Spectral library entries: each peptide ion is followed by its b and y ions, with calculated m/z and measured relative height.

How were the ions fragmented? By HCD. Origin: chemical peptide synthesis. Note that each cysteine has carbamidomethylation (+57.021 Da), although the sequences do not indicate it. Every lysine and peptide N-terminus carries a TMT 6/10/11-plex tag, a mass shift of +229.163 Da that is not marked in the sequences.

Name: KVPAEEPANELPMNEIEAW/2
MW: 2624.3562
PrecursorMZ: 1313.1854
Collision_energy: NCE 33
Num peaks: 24
205.10 6 y1
276.13 5 y2
405.18 2 y3
518.26 1 y4
587.43 31 b1
686.50 53 b2
697.91 20 b9(2+)
762.43 100 b10(2+)
818.97 83 b11(2+)
854.59 7 b4
867.50 4 b12(2+)
933.02 6 b13(2+)
983.63 16 b5
989.44 16 y8
990.04 7 b14(2+)
1054.56 25 b15(2+)
1111.10 7 b16(2+)
1112.67 40 b6
1175.62 9 b17(2+)
1211.14 3 b18(2+)
1280.76 7 b8
1394.80 7 b9
1523.85 20 b10
1636.93 29 b11

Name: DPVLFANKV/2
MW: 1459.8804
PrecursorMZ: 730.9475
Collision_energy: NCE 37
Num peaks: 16
345.20 100 b1
442.25 8 b2
475.34 9 y2
541.32 18 b3
558.85 1 y8(2+)
589.39 14 y3
654.40 19 b4
660.42 18 y4
672.41 7 b8(2+)
801.47 10 b5
807.49 18 y5
872.51 5 b6
920.58 12 y6
986.55 3 b7
1019.65 2 y7
1116.70 27 y8

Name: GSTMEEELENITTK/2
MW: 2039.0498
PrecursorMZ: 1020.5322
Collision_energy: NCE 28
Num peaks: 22
287.19 26 b1
374.22 23 b2
376.28 84 y1
475.27 37 b3
477.32 76 y2
578.37 100 y3
606.31 39 b4
691.46 26 y4
735.35 57 b5
805.50 78 y5
864.40 44 b6
934.54 58 y6
993.44 51 b7
1047.62 57 y7
1106.52 51 b8
1176.67 46 y8
1235.57 67 b9
1305.71 32 y9
1349.61 38 b10
1434.75 23 y10
1462.69 51 b11
1563.74 22 b12

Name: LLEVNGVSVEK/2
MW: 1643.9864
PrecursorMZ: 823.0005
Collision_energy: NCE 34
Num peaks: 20
343.25 86 b1
376.28 63 y1
456.34 51 b2
505.32 38 y2
585.38 100 b3
604.39 16 y3
684.45 50 b4
691.42 57 y4
790.49 16 y5
798.49 37 b5
847.51 46 y6
855.51 27 b6
954.58 29 b7
961.55 54 y7
1041.61 16 b8
1060.62 39 y8
1140.68 13 b9
1189.66 29 y9
1269.73 19 b10
1302.75 38 y10

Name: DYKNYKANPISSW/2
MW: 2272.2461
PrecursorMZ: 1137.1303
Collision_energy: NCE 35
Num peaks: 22
205.10 3 y1
345.20 12 b1
379.16 3 y3
508.26 2 b2
589.30 10 y5
750.44 22 b6(2+)
785.96 18 b7(2+)
842.98 100 b8(2+)
865.52 6 b3
883.50 3 y11(2+)
891.51 29 b9(2+)
948.05 37 b10(2+)
965.04 21 y12(2+)
979.56 8 b4
991.57 21 b11(2+)
1035.09 9 b12(2+)
1131.64 3 y8
1142.62 6 b5
1294.70 1 y9
1408.74 2 y10
1499.88 4 b6
1570.92 1 b7

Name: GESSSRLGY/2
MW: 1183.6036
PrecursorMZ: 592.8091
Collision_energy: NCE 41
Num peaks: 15
182.08 48 y1
239.10 45 y2
287.19 16 b1
352.19 7 y3
416.23 57 b2
417.22 82 b6(2+)
473.76 7 b7(2+)
502.27 21 b8(2+)
503.27 55 b3
590.30 100 b4
595.32 16 y5
677.33 57 b5
682.35 21 y6
769.38 80 y7
898.43 16 y8

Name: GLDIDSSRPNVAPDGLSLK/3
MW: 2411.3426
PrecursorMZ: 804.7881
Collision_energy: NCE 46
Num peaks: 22
287.19 35 b1
376.28 47 y1
400.28 18 b2
489.36 16 y2
515.30 100 b3
537.29 5 b8(2+)
576.39 20 y3
628.39 15 b4
642.84 4 b10(2+)
689.48 3 y4
692.38 2 b11(2+)
727.89 2 b12(2+)
743.41 47 b5
746.50 17 y5
830.45 10 b6
833.93 4 b14(2+)
835.48 2 y14(2+)
861.52 4 y6
917.48 7 b7
958.58 9 y7
1029.61 4 y8
1073.58 1 b8

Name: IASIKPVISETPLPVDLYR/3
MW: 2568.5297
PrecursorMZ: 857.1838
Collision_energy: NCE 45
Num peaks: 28
175.12 67 y1
338.18 13 y2
343.25 57 b1
414.29 44 b2
451.27 100 y3
486.34 56 b5(2+)
501.32 74 b3
534.86 6 b6(2+)
566.29 11 y4
584.40 39 b7(2+)
614.41 23 b4
640.94 20 b8(2+)
665.36 6 y5
684.45 13 b9(2+)
748.98 18 b10(2+)
762.41 26 y6
799.50 9 b11(2+)
848.03 2 b12(2+)
875.50 5 y7
971.67 9 b5
972.55 25 y8
1073.60 12 y9
1167.79 2 b7
1202.64 2 y10
1289.67 12 y11
1402.76 5 y12
1501.83 1 y13
1598.88 12 y14

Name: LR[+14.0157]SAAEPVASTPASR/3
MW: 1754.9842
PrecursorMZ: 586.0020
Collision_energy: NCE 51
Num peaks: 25
175.12 97 y1
215.62 9 y4(2+)
257.19 12 b2(2+)
262.15 19 y2
266.15 4 y5(2+)
300.71 19 b3(2+)
333.19 20 y3
336.22 24 b4(2+)
343.25 44 b1
371.74 26 b5(2+)
430.24 77 y4
436.26 93 b6(2+)
484.79 100 b7(2+)
513.37 5 b2
531.29 12 y5
534.32 22 b8(2+)
569.84 7 b9(2+)
600.40 3 b3
618.32 26 y6
689.36 46 y7
742.48 12 b5
788.43 14 y8
871.52 37 b6
885.48 14 y9
1067.64 2 b8

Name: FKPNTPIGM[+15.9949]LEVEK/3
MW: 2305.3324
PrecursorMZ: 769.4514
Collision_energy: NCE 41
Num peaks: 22
367.75 37 b2(2+)
376.28 82 y1
377.24 32 b1
416.28 3 b3(2+)
473.30 75 b4(2+)
505.32 77 y2
523.82 100 b5(2+)
572.35 9 b6(2+)
604.39 63 y3
628.89 27 b7(2+)
657.40 55 b8(2+)
730.92 5 b9(2+)
733.43 39 y4
734.50 40 b2
787.46 4 b10(2+)
846.51 24 y5
901.52 2 b12(2+)
945.59 18 b4
1046.64 11 b5
1050.57 2 y7
1256.78 2 b7
1313.80 3 b8

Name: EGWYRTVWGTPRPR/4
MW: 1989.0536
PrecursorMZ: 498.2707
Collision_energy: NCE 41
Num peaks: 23
175.12 100 y1
263.17 26 y4(2+)
272.17 53 y2
313.69 3 y5(2+)
342.20 6 y6(2+)
359.21 22 b1
416.23 26 b2
428.27 3 y3
435.24 29 y7(2+)
461.24 27 b5(2+)
484.77 15 y8(2+)
511.77 23 b6(2+)
525.33 14 y4
535.30 24 y9(2+)
544.62 14 y13(3+)
561.30 27 b7(2+)
602.31 42 b3
605.99 6 b13(3+)
654.34 9 b8(2+)
682.85 32 b9(2+)
765.38 10 b4
816.43 4 y13(2+)
869.47 6 y7

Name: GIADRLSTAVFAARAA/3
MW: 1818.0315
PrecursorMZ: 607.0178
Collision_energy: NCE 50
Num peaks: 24
161.09 20 y2
287.19 52 b1
317.19 16 y3
371.72 18 b5(2+)
388.23 15 y4
400.28 73 b2
428.27 4 b6(2+)
459.27 27 y5
471.31 60 b3
471.78 6 b7(2+)
522.31 21 b8(2+)
557.82 73 b9(2+)
586.34 100 b4
606.34 44 y6
607.36 52 b10(2+)
617.36 10 y12(2+)
680.89 21 b11(2+)
705.40 26 y7
716.41 9 b12(2+)
776.44 23 y8
877.49 13 y9
964.52 25 y10
1077.61 13 y11
1114.64 7 b9